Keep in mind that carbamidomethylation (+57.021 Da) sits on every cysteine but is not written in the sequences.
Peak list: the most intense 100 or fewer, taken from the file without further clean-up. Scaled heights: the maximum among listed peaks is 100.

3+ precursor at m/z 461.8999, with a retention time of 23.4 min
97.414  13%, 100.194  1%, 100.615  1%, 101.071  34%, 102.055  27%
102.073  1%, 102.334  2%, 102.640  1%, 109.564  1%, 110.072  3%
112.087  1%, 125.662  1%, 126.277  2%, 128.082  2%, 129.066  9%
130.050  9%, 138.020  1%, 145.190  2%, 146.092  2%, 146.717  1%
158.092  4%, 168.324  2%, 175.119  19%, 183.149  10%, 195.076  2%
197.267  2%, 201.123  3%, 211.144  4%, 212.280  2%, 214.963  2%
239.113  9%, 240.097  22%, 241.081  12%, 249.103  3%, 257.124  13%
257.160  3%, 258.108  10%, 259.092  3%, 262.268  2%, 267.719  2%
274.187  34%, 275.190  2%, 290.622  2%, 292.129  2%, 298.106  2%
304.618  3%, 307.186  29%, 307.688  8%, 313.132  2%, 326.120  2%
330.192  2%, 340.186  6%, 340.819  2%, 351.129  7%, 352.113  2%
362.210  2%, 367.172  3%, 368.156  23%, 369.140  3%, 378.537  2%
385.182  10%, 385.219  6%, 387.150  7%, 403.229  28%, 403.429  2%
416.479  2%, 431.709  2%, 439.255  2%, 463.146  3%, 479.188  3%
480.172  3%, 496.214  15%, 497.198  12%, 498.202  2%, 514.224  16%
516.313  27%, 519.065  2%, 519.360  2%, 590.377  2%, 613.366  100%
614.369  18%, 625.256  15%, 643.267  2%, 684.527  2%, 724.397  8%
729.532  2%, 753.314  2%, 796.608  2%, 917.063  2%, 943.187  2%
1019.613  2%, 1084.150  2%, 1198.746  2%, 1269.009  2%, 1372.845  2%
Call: QQQEEQPLEVR 0.99
Mods: none
Elemental formula: C57H94N18O22
Theoretical neutral mass: 1382.6790 Da
Share of listed intensity explained: 80%
Cleavages seen: 9 of 10
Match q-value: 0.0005
Order taken from the database: none
Fragment matches: a1 at 101.071 | imm(E) at 102.055 | a1 13C at 102.073 | imm(R-NH3) at 112.087 | y1-NH3 at 158.092 | y1 at 175.119 | internal-PL-CO at 183.149 | internal-PL at 211.144 | b2-H2O at 239.113 | b2-NH3 at 240.097 | internal-EE-H2O at 241.081 | b2 at 257.124 | y2-NH3 at 257.160 | internal-QE at 258.108 | internal-EE at 259.092 | y2 at 274.187 | y2 13C at 275.190 | y5++ at 307.186 | y5++ 13C at 307.688 | internal-PLE at 340.186 | y6-H2O++ at 362.210 | b3-H2O at 367.172 | b3-NH3 at 368.156 | internal-QEE-H2O at 369.140 | b3 at 385.182 | y3-H2O at 385.219 | internal-QEE at 387.150 | y3 at 403.229 | internal-PLEV at 439.255 | b4-H2O at 496.214 | b4-NH3 at 497.198 | b4-NH3 13C at 498.202 | b4 at 514.224 | y4 at 516.313 | y5 at 613.366 | y5 13C at 614.369 | b5-H2O at 625.256 | b5 at 643.267 | y6-NH3 at 724.397 | b6-H2O at 753.314

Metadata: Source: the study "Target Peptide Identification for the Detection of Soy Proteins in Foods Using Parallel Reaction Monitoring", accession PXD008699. Sample species: Glycine max. Experimental condition: material: seed (soy ingredient); extract: Tris-HCl urea DTT PVPP buffer, tryptic digest. Digested with trypsin. These are HCD spectra acquired on Q Exactive.